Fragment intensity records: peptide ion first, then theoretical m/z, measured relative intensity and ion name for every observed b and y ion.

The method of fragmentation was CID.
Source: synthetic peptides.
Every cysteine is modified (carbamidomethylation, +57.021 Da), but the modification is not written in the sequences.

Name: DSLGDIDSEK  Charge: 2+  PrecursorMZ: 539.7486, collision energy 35
203.066   7 <b(2)>; 276.155   1 <y(2)>; 316.150   7 <b(3)>; 353.666   1 <y(6)²⁺>; 363.187   6 <y(3)>; 373.172   7 <b(4)>; 382.177   1 <y(7)²⁺>; 438.719   36 <y(8)²⁺>
478.214   15 <y(4)>; 482.235   3 <y(9)²⁺>; 488.199   7 <b(5)>; 591.298   14 <y(5)>; 601.283   6 <b(6)>; 706.325   19 <y(6)>; 716.310   3 <b(7)>; 763.347   100 <y(7)>
803.342   1 <b(8)>; 876.431   26 <y(8)>; 932.384   2 <b(9)>; 963.463   1 <y(9)>

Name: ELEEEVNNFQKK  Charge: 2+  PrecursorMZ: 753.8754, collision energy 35
243.134   5 <b(2)>; 275.208   10 <y(2)>; 372.177   8 <b(3)>; 403.266   8 <y(3)>; 439.248   4 <y(7)²⁺>; 501.219   8 <b(4)>; 503.769   18 <y(8)²⁺>; 550.335   26 <y(4)>
568.291   39 <y(9)²⁺>; 630.262   16 <b(5)>; 632.812   86 <y(10)²⁺>; 664.378   30 <y(5)>; 689.354   38 <y(11)²⁺>; 729.330   11 <b(6)>; 778.421   100 <y(6)>; 843.373   6 <b(7)>
877.489   86 <y(7)>; 957.416   4 <b(8)>; 1006.532   59 <y(8)>; 1104.484   7 <b(9)>; 1135.574   43 <y(9)>; 1232.543   8 <b(10)>; 1264.617   20 <y(10)>; 1360.638   9 <b(11)>
1377.701   1 <y(11)>

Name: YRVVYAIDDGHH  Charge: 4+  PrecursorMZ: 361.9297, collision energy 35
147.071   1 <y(2)²⁺>; 155.733   9 <y(4)³⁺>; 156.077   9 <y(1)>; 160.589   1 <b(2)²⁺>; 175.582   2 <y(3)²⁺>; 210.124   1 <b(3)²⁺>; 231.770   1 <y(6)³⁺>; 233.096   6 <y(4)²⁺>
255.449   7 <y(7)³⁺>; 259.658   19 <b(4)²⁺>; 290.609   7 <y(5)²⁺>; 293.136   1 <y(2)>; 309.803   53 <y(8)³⁺>; 320.172   9 <b(2)>; 341.190   22 <b(5)²⁺>; 342.826   9 <y(9)³⁺>
347.151   24 <y(6)²⁺>; 350.157   43 <y(3)>; 375.849   1 <y(10)³⁺>; 376.708   5 <b(6)²⁺>; 382.670   56 <y(7)²⁺>; 419.240   36 <b(3)>; 430.547   2 <b(11)³⁺>; 433.250   2 <b(7)²⁺>
464.201   100 <y(8)²⁺>; 465.184   64 <y(4)>; 513.736   4 <y(9)²⁺>; 518.309   27 <b(4)>; 548.277   2 <b(9)²⁺>; 563.270   1 <y(10)²⁺>; 576.788   1 <b(10)²⁺>; 580.211   15 <y(5)>
641.320   1 <y(11)²⁺>; 681.372   3 <b(5)>; 693.295   8 <y(6)>; 752.409   2 <b(6)>; 764.332   1 <y(7)>; 865.493   1 <b(7)>

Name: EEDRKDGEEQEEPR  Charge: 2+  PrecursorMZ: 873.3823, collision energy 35
259.092   1 <b(2)>; 272.172   24 <y(2)>; 374.119   1 <b(3)>; 401.214   5 <y(3)>; 530.221   7 <b(4)>; 530.257   7 <y(4)>; 608.757   1 <b(10)²⁺>; 608.776   1 <y(10)²⁺>
658.315   24 <y(5)>; 686.826   57 <y(11)²⁺>; 744.340   58 <y(12)²⁺>; 773.342   60 <b(6)>; 786.326   1 <b(13)²⁺>; 787.358   10 <y(6)>; 808.861   9 <y(13)²⁺>; 830.364   1 <b(7)>
916.401   1 <y(7)>; 959.406   8 <b(8)>; 973.422   100 <y(8)>; 1088.449   22 <y(9)>; 1216.508   13 <b(10)>; 1216.544   13 <y(10)>; 1345.550   13 <b(11)>; 1474.593   35 <b(12)>
1571.646   1 <b(13)>

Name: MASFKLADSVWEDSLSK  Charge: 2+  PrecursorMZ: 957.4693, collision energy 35
290.117   1 <b(3)>; 347.229   1 <y(3)>; 434.261   11 <y(4)>; 437.185   3 <b(4)>; 476.234   3 <b(9)²⁺>; 482.243   1 <y(8)²⁺>; 549.288   9 <y(5)>; 565.280   7 <b(5)>
618.791   3 <y(11)²⁺>; 618.808   3 <b(11)²⁺>; 675.333   2 <y(12)²⁺>; 678.330   33 <y(6)>; 678.364   33 <b(6)>; 683.329   1 <b(12)²⁺>; 739.380   12 <y(13)²⁺>; 749.401   18 <b(7)>
784.359   3 <b(14)²⁺>; 812.914   14 <y(14)²⁺>; 840.901   1 <b(15)²⁺>; 856.430   24 <y(15)²⁺>; 864.410   100 <y(7)>; 864.428   100 <b(8)>; 884.417   5 <b(16)²⁺>; 891.949   8 <y(16)²⁺>
951.460   1 <b(9)>; 963.478   4 <y(8)>; 1050.510   91 <y(9)>; 1050.529   91 <b(10)>; 1165.537   38 <y(10)>; 1236.574   62 <y(11)>; 1236.608   62 <b(11)>; 1349.658   54 <y(12)>
1365.651   6 <b(12)>; 1477.753   7 <y(13)>; 1480.678   14 <b(13)>; 1567.710   2 <b(14)>; 1624.822   1 <y(14)>; 1680.794   7 <b(15)>; 1711.854   1 <y(15)>; 1767.826   2 <b(16)>

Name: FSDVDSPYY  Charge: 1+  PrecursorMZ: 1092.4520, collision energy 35
345.145   8 <y(2)>; 350.135   5 <b(3)>; 442.197   100 <y(3)>; 449.203   7 <b(4)>; 529.229   45 <y(4)>; 564.230   7 <b(5)>; 644.256   13 <y(5)>; 651.262   63 <b(6)>
743.325   7 <y(6)>; 748.315   11 <b(7)>; 858.352   11 <y(7)>; 911.378   95 <b(8)>; 945.384   2 <y(8)>

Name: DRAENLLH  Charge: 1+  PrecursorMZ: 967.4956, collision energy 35
272.135   1 <b(2)>; 343.172   2 <b(3)>; 382.245   1 <y(3)>; 472.215   9 <b(4)>; 496.288   3 <y(4)>; 586.258   5 <b(5)>; 625.330   3 <y(5)>; 696.367   7 <y(6)>
699.342   9 <b(6)>; 812.426   36 <b(7)>; 852.469   100 <y(7)>

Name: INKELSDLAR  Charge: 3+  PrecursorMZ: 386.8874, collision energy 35
175.119   41 <y(1)>; 178.618   1 <b(3)²⁺>; 180.124   2 <y(3)²⁺>; 228.134   6 <b(2)>; 237.637   2 <y(4)²⁺>; 243.140   2 <b(4)²⁺>; 246.156   15 <y(2)>; 281.153   4 <y(5)²⁺>
299.682   3 <b(5)²⁺>; 337.695   3 <y(6)²⁺>; 343.198   19 <b(6)²⁺>; 356.229   1 <b(3)>; 359.240   29 <y(3)>; 400.711   5 <b(7)²⁺>; 402.217   1 <y(7)²⁺>; 457.253   6 <b(8)²⁺>
466.264   30 <y(8)²⁺>; 474.267   18 <y(4)>; 485.272   3 <b(4)>; 492.772   1 <b(9)²⁺>; 523.285   100 <y(9)²⁺>; 561.299   16 <y(5)>; 598.356   4 <b(5)>; 674.383   2 <y(6)>
685.388   1 <b(6)>; 800.415   1 <b(7)>; 803.426   3 <y(7)>; 913.499   1 <b(8)>

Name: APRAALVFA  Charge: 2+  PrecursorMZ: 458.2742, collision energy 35
169.097   1 <b(2)>; 237.123   56 <y(2)>; 325.198   1 <b(3)>; 336.192   5 <y(3)>; 374.229   1 <y(7)²⁺>; 396.235   1 <b(4)>; 413.750   93 <b(8)²⁺>; 422.756   2 <y(8)²⁺>
449.276   1 <y(4)>; 467.272   2 <b(5)>; 520.313   1 <y(5)>; 580.357   15 <b(6)>; 591.350   1 <y(6)>; 679.425   100 <b(7)>; 747.451   1 <y(7)>; 826.493   3 <b(8)>
844.504   1 <y(8)>

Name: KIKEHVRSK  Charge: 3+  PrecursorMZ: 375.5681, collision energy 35
147.113   1 <y(1)>; 185.644   1 <b(3)²⁺>; 195.627   1 <y(3)²⁺>; 234.145   1 <y(2)>; 242.186   1 <b(2)>; 245.161   1 <y(4)²⁺>; 250.166   1 <b(4)²⁺>; 313.690   2 <y(5)²⁺>
318.695   1 <b(5)²⁺>; 368.229   1 <b(6)²⁺>; 370.281   100 <b(3)>; 390.246   1 <y(3)>; 442.259   8 <y(7)²⁺>; 489.314   2 <y(4)>; 498.801   46 <y(8)²⁺>; 499.324   46 <b(4)>
626.373   1 <y(5)>; 636.383   1 <b(5)>; 735.451   1 <b(6)>; 755.416   1 <y(6)>

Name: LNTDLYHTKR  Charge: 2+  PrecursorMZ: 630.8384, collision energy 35
228.134   17 <b(2)>; 303.214   20 <y(2)>; 329.182   9 <b(3)>; 404.262   40 <y(3)>; 409.238   23 <y(6)²⁺>; 429.211   6 <b(7)²⁺>; 444.209   39 <b(4)>; 466.751   13 <y(7)²⁺>
479.735   7 <b(8)²⁺>; 517.275   87 <y(8)²⁺>; 541.320   90 <y(4)>; 557.293   31 <b(5)>; 574.296   92 <y(9)²⁺>; 704.384   85 <y(5)>; 720.356   4 <b(6)>; 817.468   100 <y(6)>
857.415   41 <b(7)>; 932.495   44 <y(7)>; 958.463   28 <b(8)>; 1033.542   50 <y(8)>; 1086.558   47 <b(9)>; 1147.585   4 <y(9)>

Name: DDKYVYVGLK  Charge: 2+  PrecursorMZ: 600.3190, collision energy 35
231.061   1 <b(2)>; 260.197   1 <y(2)>; 311.148   1 <b(5)²⁺>; 317.218   7 <y(3)>; 359.156   6 <b(3)>; 392.679   1 <b(6)²⁺>; 416.287   6 <y(4)>; 421.245   1 <y(7)²⁺>
485.292   48 <y(8)²⁺>; 522.219   17 <b(4)>; 527.266   1 <b(9)²⁺>; 542.805   100 <y(9)²⁺>; 579.350   23 <y(5)>; 621.288   7 <b(5)>; 678.419   48 <y(6)>; 784.351   3 <b(6)>
841.482   81 <y(7)>; 883.420   7 <b(7)>; 940.441   3 <b(8)>; 969.577   3 <y(8)>; 1053.525   9 <b(9)>

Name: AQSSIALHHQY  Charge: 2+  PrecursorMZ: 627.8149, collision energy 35
182.081   2 <y(1)>; 200.103   18 <b(2)>; 287.135   10 <b(3)>; 310.140   11 <y(2)>; 349.174   1 <y(5)²⁺>; 374.167   3 <b(4)>; 384.693   2 <y(6)²⁺>; 441.235   7 <y(7)²⁺>
447.199   46 <y(3)>; 473.249   5 <b(9)²⁺>; 484.751   7 <y(8)²⁺>; 487.251   7 <b(5)>; 528.267   100 <y(9)²⁺>; 537.278   91 <b(10)²⁺>; 558.288   6 <b(6)>; 584.258   81 <y(4)>
592.296   12 <y(10)²⁺>; 671.372   5 <b(7)>; 697.342   42 <y(5)>; 768.379   99 <y(6)>; 808.431   24 <b(8)>; 881.463   24 <y(7)>; 945.490   44 <b(9)>; 968.495   32 <y(8)>
1055.527   85 <y(9)>; 1073.549   2 <b(10)>

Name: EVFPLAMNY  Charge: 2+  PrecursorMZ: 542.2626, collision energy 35
182.081   49 <y(1)>; 229.118   17 <b(2)>; 296.124   38 <y(2)>; 376.187   49 <b(3)>; 427.165   82 <y(3)>; 498.202   55 <y(4)>; 586.324   22 <b(5)>; 611.286   3 <y(5)>
657.361   99 <b(6)>; 708.339   100 <y(6)>; 788.401   62 <b(7)>; 855.407   15 <y(7)>; 902.444   72 <b(8)>; 954.475   3 <y(8)>